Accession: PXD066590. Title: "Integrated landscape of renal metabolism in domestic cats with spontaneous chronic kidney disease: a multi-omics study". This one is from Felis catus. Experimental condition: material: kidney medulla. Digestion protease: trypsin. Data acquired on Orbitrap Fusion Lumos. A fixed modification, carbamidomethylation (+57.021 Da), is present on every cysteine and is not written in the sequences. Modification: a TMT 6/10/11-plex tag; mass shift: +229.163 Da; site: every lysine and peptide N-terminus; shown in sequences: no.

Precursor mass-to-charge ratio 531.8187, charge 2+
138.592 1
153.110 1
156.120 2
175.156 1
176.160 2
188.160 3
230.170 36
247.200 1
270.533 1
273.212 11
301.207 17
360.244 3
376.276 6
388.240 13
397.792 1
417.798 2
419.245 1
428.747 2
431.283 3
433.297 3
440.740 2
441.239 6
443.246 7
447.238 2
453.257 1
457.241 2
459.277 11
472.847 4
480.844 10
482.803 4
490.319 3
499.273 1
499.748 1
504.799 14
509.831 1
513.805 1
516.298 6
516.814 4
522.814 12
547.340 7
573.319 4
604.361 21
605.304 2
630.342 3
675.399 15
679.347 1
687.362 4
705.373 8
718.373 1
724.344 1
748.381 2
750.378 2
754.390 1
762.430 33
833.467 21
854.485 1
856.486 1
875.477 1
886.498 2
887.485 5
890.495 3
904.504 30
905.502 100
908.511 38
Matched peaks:
| m/z | ion |
|---|---|
| 376.276 | y1 |
| 433.297 | y2 |
| 490.319 | y3 |
| 547.340 | y4 |
| 604.361 | y5 |
| 675.399 | y6 |
| 762.430 | y7 |
| 301.207 | b1 |
| 388.240 | b2 |
| 459.277 | b3 |
| 516.298 | b4 |
| 573.319 | b5 |
| 630.342 | b6 |
| 687.362 | b7 |
| 273.212 | a1 |
| 360.244 | a2 |
| 431.283 | a3 |
| 522.814 | parent-H2O 2+ |
| 230.170 | whole tag |
Possible peptides:
* ASAGGGGK [0.99]
Mods: only the fixed ones | Formula: C39[13C]8H81N11[15N]2O14 | Calculated mass: 1061.6235 Da | Explained intensity: 42% | Bond coverage: 7 of 7 | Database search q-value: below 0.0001 | Protein: Propionyl-CoA carboxylase alpha chain, mitochondrial (PCCA, A0ABI7WMW2) | Protein positions: 249-256 | Neutral mass: 1061.623 Da | Residues whose order the peaks leave open: none